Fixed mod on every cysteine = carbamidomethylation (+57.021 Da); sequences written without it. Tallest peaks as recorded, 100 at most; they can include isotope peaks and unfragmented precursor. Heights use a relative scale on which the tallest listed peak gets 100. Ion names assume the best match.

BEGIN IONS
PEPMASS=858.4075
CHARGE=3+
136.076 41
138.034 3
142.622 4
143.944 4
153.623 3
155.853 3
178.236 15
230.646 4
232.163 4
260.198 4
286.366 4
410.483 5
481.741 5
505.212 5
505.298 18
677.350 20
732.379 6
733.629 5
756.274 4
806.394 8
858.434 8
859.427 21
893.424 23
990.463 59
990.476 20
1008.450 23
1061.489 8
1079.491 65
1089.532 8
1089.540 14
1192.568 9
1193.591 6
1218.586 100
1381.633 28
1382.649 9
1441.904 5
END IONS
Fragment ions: 136.076 is imm Y, 260.198 is y2, 505.298 is y5, 677.350 is y7, 732.379 is b6, 806.394 is y8, 893.424 is y9, 990.476 is b8, 1008.450 is y10, 1061.489 is y11-H2O, 1079.491 is y11, 1089.540 is b9, 1192.568 is y12, 1218.586 is b10, 1381.633 is b11
Match: RPYMLAEEVEYIADSEGN[+0.9840]SGTLK - almost certain
Modifications: deamidation on N18
Molecular formula: C111H173N27O41S
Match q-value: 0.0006
Protein match: Pre-rRNA-processing protein TSR1 homolog (LOC113502382, A0A7E5WGA3)
Measured neutral mass: 2572.201 Da
Order not fixed by the main ion series: R1-A6, G17-N18, S19-T21, L22-K23

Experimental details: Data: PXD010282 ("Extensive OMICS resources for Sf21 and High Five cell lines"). Species in the dataset: Spodoptera frugiperda and Trichoplusia ni. Sample details: strain: High Five; material: cells; extract: tryptic peptides, high pH reversed-phase prefractionated; method: MaxQuant Andromeda peak list, HCD FTMS. The protease used was trypsin. The peak lists were processed by MaxQuant, which moves fragments of known charge to their 1+ m/z.